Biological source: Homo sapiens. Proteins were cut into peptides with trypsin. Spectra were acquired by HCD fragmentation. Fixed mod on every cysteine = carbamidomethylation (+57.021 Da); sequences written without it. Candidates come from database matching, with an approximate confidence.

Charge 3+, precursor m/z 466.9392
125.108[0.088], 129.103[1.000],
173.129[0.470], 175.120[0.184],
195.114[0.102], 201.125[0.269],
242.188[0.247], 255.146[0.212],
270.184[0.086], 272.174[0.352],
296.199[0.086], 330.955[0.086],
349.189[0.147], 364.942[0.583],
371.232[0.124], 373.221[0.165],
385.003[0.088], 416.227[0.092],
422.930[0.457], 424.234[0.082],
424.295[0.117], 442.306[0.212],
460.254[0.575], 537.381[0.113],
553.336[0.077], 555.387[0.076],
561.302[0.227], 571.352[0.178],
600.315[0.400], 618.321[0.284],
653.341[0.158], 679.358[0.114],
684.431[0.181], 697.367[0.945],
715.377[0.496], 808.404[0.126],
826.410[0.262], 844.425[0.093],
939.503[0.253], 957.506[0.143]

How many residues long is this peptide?
13 residues in total.

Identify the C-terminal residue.
R, that is, arginine.

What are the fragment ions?
y1 +R at 175.12, y2 +P at 272.17, y3 +T at 373.22, y4 +S at 460.25, y5 +T at 561.30, y6 +G at 618.32, y7 +P at 715.38, y8 +E at 844.43, y9 +I at 957.51, b2 +LS at 201.13, b4 +LK at 442.31, b5 +I at 555.39, b6 +E at 684.43, y2-NH3 at 255.15, y6-H2O at 600.32, y7-H2O at 697.37, y7-H2O²⁺ at 349.19, y8-H2O at 826.41, y9-H2O at 939.50, b3-H2O at 296.20, b4-H2O at 424.30, b5-H2O at 537.38, a2 at 173.13, int. LK at 242.19, int. KIE at 371.23

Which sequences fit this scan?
{"LSLKIEPGTSTPR": "99%"}

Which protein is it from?
Ras-specific guanine nucleotide-releasing factor RalGPS2 (RALGPS2, Q86X27), residues 280 to 292.

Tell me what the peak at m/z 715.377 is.
Identity of m/z 715.377: y7 - the last 7 residues (PGTSTPR), charge 1+.